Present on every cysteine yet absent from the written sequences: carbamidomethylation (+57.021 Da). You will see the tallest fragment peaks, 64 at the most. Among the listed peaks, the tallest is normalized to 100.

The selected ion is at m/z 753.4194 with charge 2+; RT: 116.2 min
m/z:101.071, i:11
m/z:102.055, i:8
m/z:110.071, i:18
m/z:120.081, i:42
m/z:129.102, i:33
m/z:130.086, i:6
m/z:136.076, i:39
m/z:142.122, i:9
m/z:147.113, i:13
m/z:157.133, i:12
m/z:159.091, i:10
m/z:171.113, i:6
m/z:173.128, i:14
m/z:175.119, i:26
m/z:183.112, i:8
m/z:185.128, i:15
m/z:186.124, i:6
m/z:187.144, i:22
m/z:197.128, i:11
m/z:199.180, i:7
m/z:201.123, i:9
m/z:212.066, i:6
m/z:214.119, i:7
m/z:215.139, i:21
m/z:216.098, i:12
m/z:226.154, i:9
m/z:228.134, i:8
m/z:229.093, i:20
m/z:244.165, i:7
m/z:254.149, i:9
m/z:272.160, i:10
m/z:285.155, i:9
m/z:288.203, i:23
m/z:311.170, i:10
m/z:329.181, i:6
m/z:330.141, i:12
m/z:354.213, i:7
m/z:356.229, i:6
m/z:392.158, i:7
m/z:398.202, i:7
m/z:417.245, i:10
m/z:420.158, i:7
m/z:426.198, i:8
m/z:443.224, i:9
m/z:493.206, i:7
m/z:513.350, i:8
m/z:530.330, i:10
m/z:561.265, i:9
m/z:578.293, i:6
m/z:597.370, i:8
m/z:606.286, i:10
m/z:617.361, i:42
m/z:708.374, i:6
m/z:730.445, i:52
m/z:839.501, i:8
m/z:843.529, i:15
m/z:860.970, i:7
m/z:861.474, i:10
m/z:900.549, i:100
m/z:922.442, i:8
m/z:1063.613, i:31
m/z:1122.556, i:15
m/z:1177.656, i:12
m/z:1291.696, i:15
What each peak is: 900.549 = y8 | 730.445 = y6 | 617.361 = y5 | 136.076 = imm. Y | 1063.613 = y9 | 175.119 = y1 | 288.203 = y2 | 187.144 = a2 | 215.139 = b2 | 229.093 = NN internal | 1291.696 = y11 | 843.529 = y7 | 173.128 = LS-28 internal | 216.098 = TN internal | 1177.656 = y10 | 330.141 = TNN internal | 197.128 = b2-18 | 417.245 = y3 | 311.170 = b3-18 | 530.330 = y4 | 606.286 = b5 | 443.224 = b4 | 201.123 = LS internal | 183.112 = LS-18 internal | 102.055 = imm. E | 426.198 = b4-17 | 493.206 = TNNY internal | 392.158 = NNY internal | 171.113 = GL internal | 329.181 = b3 | 578.293 = a5
Top candidate: ITNNYGLLSLEIR [high, 99%]
Mods: none
Chemical formula: C67H112N18O21
Precursor mass error: -0.5 ppm
Share of listed intensity explained: 62%
Organism: Homo sapiens
Observed mass: 1504.824 Da

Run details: Organism: Homo sapiens. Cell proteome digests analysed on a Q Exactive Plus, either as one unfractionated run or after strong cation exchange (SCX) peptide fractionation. The sample: method: strong cation exchange fractionation; extract: strong cation exchange peptide fraction; fraction: SCX fraction X. Digestion protease: trypsin. Peptides were fragmented with HCD.